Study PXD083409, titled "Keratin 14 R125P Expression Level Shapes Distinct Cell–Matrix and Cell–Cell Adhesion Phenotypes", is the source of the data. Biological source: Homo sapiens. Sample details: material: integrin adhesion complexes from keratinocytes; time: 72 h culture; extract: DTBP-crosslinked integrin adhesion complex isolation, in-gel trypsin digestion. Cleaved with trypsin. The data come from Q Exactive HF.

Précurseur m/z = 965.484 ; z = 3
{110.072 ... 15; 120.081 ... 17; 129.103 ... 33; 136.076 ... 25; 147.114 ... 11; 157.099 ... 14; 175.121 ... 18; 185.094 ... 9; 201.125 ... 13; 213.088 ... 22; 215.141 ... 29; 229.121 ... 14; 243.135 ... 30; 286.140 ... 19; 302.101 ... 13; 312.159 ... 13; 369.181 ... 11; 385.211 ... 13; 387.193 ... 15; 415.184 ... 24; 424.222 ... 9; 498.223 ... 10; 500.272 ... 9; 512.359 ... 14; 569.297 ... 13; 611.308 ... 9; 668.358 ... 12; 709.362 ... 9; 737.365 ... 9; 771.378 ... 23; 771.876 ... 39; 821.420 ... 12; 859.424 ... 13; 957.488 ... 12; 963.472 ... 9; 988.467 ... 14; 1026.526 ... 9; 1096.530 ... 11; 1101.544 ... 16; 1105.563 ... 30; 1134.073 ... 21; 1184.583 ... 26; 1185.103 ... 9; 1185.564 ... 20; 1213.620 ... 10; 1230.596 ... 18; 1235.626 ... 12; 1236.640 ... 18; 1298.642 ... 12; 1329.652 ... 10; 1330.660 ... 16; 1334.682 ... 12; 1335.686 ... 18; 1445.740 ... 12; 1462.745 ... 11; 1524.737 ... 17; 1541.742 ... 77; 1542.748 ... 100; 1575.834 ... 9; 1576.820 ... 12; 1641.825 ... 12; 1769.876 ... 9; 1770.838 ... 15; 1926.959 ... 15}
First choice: LEGDLTGPSVGVEVPDVELEC(cam)PDAK(fo)LK
Estimated confidence: 30%
Could also be: something else (70%)
Measured neutral mass: 2893.430 Da
Annotated peaks:
147.114: y1
859.424: y7
988.467: y8
1101.544: y9
1230.596: y10
1329.652: y11
1541.742: y13
771.378: y13++
1769.876: y15
963.472: y17++
243.135: b2
415.184: b4
1026.526: b11
129.103: y1-H2O
1524.737: y13-NH3
1096.530: y20-NH3++
611.308: b6-H2O
1335.686: b14-H2O
215.141: a2
286.140: int(GDL)
771.876: y13++ iso1
1330.660: y11 iso1
1542.748: y13 iso1